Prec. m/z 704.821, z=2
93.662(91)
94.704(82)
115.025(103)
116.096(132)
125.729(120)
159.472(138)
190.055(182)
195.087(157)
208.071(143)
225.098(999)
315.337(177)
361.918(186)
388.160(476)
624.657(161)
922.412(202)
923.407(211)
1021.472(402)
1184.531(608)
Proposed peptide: SHYVTDSVSEER
Estimated confidence: 90%
Other candidates: none
Mods: none | Elemental formula: C58H89N17O24 | Calculated monoisotopic mass: 1407.6266 Da
Marked peaks: 922.412 (y8) | 1021.472 (y9) | 1184.531 (y10) | 225.098 (b2) | 388.160 (b3) | 923.407 (y8 isotope)

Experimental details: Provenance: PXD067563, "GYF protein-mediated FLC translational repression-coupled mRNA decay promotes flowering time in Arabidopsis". The sample comes from Arabidopsis thaliana. Sample conditions: material: seedlings; time: 1 week old; genotype: gyf-1 complemented with pGYF1-GYF1-GFP; treatment: GFP-Trap pull-down; extract: GFP-Trap immunoprecipitate, on-bead digest. Protein digestion was performed with trypsin. Data were collected with HCD fragmentation on Orbitrap Eclipse.